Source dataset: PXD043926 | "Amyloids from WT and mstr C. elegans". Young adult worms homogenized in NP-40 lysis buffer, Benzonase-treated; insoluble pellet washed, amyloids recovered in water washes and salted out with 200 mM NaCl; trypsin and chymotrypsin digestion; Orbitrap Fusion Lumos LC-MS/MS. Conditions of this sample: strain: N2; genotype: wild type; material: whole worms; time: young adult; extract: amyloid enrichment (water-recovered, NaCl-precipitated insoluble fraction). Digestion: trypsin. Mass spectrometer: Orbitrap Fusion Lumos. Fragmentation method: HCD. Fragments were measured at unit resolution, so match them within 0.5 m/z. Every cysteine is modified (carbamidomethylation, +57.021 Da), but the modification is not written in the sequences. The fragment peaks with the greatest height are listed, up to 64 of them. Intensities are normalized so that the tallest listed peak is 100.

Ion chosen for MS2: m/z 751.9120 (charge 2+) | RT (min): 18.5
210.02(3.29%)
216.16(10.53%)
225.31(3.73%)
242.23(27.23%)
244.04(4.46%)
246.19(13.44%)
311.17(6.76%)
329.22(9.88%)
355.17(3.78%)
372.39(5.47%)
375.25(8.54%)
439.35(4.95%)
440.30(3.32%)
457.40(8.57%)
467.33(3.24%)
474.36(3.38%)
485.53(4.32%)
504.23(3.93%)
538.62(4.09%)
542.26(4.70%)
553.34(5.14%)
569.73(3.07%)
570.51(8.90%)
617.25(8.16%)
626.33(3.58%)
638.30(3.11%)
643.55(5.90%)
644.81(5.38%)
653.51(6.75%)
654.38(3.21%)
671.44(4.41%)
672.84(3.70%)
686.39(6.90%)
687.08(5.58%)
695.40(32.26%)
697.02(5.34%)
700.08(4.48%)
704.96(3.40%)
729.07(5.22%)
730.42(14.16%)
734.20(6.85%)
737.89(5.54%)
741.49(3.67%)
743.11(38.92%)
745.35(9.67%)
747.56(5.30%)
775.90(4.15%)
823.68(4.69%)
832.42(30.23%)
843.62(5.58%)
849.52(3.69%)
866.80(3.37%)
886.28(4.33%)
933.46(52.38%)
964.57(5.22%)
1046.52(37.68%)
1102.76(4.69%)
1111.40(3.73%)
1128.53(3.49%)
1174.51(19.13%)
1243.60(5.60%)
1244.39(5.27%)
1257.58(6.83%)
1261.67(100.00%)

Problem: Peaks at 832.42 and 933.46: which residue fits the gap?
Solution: For a gap of 101.04, the match is threonine (T), with residue mass 101.05.

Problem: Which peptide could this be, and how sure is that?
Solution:
1. LKSQLTSQLEEAR (confidence 99%)

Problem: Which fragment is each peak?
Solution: y2 = 246.19, y3 = 375.25, y4 = 504.23, y5 = 617.25, y6 = 745.35, y7 = 832.42, y8 = 933.46, y8++ = 467.33, y9 = 1046.52, y10 = 1174.51, y11 = 1261.67, y12++ = 695.40, b2 = 242.23, b3 = 329.22, b4 = 457.40, b5 = 570.51, b6 = 671.44, b10 = 1128.53, b11 = 1257.58, y11-H2O = 1243.60, b3-H2O = 311.17, b4-H2O = 439.35, b5-NH3 = 553.34, b6-H2O = 653.51, b7-NH3 = 741.49, a7 = 730.42, precursor-H2O++ = 743.11

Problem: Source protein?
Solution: Myosin-4 (unc-54, P02566), residues 1313 to 1325.